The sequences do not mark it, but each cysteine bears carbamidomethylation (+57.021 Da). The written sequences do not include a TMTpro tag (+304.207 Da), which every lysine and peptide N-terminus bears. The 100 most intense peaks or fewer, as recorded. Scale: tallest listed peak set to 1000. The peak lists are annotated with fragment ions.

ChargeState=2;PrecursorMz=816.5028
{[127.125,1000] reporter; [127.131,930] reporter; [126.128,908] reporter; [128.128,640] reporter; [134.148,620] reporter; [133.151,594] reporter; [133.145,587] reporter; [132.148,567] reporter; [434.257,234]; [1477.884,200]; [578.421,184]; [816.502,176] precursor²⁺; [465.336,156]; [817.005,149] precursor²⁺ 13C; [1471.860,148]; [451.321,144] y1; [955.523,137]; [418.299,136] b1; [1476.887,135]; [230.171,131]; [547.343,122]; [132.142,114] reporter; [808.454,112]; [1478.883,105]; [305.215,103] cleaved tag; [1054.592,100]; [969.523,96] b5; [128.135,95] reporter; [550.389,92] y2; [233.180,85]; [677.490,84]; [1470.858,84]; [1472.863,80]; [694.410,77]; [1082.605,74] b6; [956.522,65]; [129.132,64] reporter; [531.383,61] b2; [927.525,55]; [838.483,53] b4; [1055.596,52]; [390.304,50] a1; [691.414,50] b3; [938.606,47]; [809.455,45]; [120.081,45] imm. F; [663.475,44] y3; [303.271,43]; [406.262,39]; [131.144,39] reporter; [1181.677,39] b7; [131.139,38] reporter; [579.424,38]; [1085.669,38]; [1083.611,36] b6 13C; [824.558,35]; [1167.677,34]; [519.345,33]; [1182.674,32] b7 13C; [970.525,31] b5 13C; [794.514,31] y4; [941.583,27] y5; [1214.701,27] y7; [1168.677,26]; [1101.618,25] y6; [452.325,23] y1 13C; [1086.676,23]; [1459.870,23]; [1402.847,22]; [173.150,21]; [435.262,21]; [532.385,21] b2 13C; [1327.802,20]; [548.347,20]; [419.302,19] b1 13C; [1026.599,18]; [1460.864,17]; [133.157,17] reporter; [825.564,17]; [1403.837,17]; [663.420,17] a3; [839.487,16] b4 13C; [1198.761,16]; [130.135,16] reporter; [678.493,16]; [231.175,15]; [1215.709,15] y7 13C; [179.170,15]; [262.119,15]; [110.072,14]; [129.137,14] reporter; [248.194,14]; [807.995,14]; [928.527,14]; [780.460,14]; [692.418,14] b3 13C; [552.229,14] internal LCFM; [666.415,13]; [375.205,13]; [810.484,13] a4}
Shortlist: {"LLCFMIVK": "99%"}
Elemental formula: C64[13C]14H132N12[15N]4O16S2
Calculated mass: 1630.9800 Da
Bond coverage: 7 of 7
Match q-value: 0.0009
Precursor neutral mass: 1630.991 Da
Order not fixed by the main ion series: none

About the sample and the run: Taxonomy: Homo sapiens. Experimental condition: material: cells; health: childhood B cell precursor acute lymphoblastic leukemia; extract: soluble protein after heat treatment; fraction: 56. Protease for the digest: trypsin. Recorded with HCD fragmentation (instrument: Q Exactive HF).